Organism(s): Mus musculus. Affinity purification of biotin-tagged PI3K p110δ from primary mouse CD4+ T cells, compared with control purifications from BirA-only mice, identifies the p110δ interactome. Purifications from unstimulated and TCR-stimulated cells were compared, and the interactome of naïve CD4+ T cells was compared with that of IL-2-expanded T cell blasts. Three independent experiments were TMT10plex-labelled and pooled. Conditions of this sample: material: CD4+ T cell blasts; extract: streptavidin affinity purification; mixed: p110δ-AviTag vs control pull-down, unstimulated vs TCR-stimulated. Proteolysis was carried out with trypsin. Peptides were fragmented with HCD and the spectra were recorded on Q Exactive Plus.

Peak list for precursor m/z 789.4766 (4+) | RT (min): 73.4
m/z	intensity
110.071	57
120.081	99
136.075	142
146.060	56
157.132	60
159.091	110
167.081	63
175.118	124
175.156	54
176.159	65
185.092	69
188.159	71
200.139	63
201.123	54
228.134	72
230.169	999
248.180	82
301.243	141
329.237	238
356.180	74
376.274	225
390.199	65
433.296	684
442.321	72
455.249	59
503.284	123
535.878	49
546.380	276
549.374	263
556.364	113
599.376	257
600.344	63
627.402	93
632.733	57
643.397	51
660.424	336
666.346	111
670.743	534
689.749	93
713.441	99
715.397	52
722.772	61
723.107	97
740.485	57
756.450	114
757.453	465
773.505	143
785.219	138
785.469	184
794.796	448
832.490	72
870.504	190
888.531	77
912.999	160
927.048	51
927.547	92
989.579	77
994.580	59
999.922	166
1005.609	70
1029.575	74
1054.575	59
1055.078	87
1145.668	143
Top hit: (+229.16)-VLNALK(+229.16)PEK(+229.16)DVDGVTDINLGK(+229.16)
Probability correct: 99%
Alternative assignments: none in contention
Cleavages seen: 16 of 20 | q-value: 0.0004 | Protein: Monofunctional C1-tetrahydrofolate synthase, mitochondrial (Mthfd1l, Q3V3R1) | Location: 168-188
Peak labels:
intact tag	230.169
y2	433.296
b12^3+	670.743
b16^3+	794.796
y4	660.424
y3	546.380
b6^2+	549.374
b10^3+	599.376
b1	329.237
y1	376.274
b18^3+	870.504
prec-NH3^4+ M+1	785.469
y9	1145.668
y5	773.505
a1	301.243
prec-NH3^4+	785.219
b15^3+	756.450
b3	556.364
b14^3+ M+1	723.107
b13^3+	689.749
b4	627.402
y6	888.531
y7	989.579
y15^2+	1029.575
int LN	228.134
b2	442.321
b17^3+	832.490
b12^2+	1005.609
int LN-CO	200.139
b14^3+	722.772
b5	740.485
int VT	201.123
y4-NH3	643.397